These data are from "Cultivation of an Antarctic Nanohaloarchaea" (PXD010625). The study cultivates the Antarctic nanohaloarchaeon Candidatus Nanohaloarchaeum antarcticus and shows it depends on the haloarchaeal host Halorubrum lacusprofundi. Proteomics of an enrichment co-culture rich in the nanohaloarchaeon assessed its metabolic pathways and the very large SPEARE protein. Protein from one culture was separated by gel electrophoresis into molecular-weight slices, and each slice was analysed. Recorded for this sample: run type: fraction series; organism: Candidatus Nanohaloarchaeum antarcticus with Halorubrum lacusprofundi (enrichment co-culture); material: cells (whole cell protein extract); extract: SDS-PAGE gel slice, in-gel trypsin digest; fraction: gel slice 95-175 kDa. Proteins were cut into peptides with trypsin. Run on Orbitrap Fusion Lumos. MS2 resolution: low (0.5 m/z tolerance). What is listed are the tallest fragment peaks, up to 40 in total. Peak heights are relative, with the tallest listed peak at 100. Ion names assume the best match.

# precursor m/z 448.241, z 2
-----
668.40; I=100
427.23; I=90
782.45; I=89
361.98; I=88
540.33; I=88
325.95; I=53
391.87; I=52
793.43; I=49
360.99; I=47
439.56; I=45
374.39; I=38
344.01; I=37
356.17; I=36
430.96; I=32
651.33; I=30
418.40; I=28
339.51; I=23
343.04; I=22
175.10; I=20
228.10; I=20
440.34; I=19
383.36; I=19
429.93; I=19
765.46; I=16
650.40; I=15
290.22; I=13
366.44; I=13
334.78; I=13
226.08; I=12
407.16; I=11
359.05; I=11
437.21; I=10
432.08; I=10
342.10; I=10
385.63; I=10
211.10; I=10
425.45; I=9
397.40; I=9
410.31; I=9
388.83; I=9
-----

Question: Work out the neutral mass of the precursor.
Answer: 894.467 Da; that is (m/z − 1.00728) times 2.

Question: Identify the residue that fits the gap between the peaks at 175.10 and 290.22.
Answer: Between the peaks lies a gap of 115.12, matching aspartate (D), for which the residue mass is 115.03.

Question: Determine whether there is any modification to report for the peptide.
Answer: No modifications to list.

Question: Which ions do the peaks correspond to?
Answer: y1 175.10, b2-NH3 211.10, b2 228.10, y2 290.22, y5++ 334.78, b3 356.17, y6++ 391.87, y3 427.23, precursor-H2O++ 439.56, y4 540.33, y5-H2O 650.40, y5-NH3 651.33, y5 668.40, y6 782.45

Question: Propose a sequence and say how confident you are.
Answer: LNQIHDR
Estimated probability: 0.99

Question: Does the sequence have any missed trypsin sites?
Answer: None were missed.